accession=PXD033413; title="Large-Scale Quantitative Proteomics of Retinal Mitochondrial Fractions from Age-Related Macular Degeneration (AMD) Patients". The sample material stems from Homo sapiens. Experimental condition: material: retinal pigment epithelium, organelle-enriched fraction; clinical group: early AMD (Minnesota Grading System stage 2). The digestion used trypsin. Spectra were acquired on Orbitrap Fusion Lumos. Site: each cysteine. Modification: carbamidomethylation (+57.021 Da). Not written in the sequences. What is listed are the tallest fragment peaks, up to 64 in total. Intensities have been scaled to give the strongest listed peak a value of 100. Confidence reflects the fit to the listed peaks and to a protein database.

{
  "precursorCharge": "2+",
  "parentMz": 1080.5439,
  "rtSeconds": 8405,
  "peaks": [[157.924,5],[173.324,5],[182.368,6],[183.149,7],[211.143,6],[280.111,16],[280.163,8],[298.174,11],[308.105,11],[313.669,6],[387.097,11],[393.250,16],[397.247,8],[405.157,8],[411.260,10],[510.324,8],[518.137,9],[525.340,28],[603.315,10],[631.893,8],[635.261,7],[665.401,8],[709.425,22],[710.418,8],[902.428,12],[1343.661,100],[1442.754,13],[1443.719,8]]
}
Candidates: {"CFPLSLVPTEFCPSPPALK": "90%"}
Modified residues: only the fixed ones
Calculated monoisotopic mass: 2159.0795 Da
Precursor error: -2.9 ppm
Cleavages seen: 6 of 18
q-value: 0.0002
Precursor neutral mass: 2159.073 Da
Residues the ladder does not order: C1-F2, L4-L6, P8-C12, P13-S14, P15-K19
Fragment matches:
- 525.340: y5
- 709.425: y7 +PS
- 1343.661: y12
- 1442.754: y13 +V
- 308.105: b2 +CF
- 405.157: b3 +P
- 411.260: y4-NH3
- 280.111: a2
- 183.149: int(PL-CO)
- 211.143: int(PL)
- 280.163: int(PLS-H2O)
- 298.174: int(PLS)
- 510.324: int(PLSLV)